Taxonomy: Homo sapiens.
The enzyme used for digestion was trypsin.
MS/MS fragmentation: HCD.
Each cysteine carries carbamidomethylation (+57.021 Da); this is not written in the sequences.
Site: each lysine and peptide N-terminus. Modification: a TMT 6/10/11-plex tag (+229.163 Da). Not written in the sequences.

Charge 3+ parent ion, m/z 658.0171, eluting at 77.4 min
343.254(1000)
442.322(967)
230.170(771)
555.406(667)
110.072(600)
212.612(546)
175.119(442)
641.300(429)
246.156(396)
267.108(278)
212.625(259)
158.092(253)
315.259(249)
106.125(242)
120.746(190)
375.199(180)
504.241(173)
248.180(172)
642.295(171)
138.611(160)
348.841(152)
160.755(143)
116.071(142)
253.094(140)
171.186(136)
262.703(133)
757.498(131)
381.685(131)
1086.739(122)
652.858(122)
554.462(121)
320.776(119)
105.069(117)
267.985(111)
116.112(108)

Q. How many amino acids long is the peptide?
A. Residue count: 16.

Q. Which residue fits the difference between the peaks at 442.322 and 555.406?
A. Peak-to-peak difference 113.084; matches leucine or isoleucine (L/I), residue mass 113.084.

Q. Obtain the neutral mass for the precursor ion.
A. Multiplying (m/z − 1.00728) by 3 gives a neutral mass of 1971.029 Da.

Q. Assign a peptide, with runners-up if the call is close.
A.
1. IVLTTSAGIMDHEEAR (prob. 99%)

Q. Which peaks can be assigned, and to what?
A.
ion	m/z
imm. H	110.072
y1-NH3	158.092
y1	175.119
whole tag	230.170
y2	246.156
int. DH	253.094
int. HE	267.108
a1	315.259
b1	343.254
y3	375.199
b2	442.322
y4	504.241
b3	555.406
y5	641.300
b5	757.498